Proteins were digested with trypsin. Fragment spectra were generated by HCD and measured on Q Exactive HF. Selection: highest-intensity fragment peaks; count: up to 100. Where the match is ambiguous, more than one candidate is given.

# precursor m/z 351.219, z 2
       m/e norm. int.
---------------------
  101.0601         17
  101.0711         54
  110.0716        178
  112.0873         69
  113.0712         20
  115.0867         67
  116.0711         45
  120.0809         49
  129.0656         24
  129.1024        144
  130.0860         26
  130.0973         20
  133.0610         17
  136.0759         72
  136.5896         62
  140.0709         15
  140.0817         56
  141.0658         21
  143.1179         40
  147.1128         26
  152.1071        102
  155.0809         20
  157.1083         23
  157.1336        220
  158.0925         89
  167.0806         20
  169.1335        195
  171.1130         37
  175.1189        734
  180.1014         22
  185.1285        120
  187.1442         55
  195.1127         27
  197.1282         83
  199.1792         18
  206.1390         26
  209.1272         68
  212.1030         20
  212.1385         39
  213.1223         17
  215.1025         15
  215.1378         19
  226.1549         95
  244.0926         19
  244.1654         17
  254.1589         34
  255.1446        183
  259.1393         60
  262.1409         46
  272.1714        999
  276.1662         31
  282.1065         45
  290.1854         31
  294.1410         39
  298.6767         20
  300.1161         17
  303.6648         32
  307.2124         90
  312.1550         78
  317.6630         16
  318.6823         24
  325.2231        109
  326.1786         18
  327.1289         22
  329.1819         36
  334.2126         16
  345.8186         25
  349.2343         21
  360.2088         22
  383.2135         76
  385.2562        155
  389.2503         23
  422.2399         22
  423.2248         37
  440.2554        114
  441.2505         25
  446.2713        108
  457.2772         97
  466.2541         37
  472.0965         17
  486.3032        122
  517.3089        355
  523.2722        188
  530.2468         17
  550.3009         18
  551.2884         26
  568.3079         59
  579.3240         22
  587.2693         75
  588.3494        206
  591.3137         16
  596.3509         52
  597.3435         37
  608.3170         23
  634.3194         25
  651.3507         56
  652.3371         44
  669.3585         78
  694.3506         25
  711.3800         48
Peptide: LAAGITR
Conf.: 0.98
Modified residues: none | Molecular formula: C30H56N10O9 | Calculated monoisotopic mass: 700.4232 Da | Matched intensity: 28% | Cleavages seen: 6 of 6 | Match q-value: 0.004 | Stretches of unproven order: none
Marked peaks: immonium R-NH3 112.0873 | y1-H2O 157.1083 | a2 157.1336 | y1-NH3 158.0925 | y1 175.1189 | b2 185.1285 | y2-NH3 259.1393 | y2 276.1662 | y3 389.2503 | y4 446.2713 | y5 517.3089 | y6 588.3494